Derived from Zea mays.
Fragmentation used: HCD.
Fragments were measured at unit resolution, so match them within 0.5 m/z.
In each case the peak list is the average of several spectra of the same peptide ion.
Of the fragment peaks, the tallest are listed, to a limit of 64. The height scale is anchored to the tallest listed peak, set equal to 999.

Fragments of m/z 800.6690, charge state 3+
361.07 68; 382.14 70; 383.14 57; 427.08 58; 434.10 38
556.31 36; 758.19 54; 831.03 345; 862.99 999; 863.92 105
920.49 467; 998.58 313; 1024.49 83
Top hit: EM[Oxidation]QGVDPNATTSENKEEM[Oxidation]DSR 0.60
Identified fragments: 862.99 [y15 2+], 920.49 [y16 2+], 998.58 [y18 2+], 1024.49 [y8], 434.10 [a4]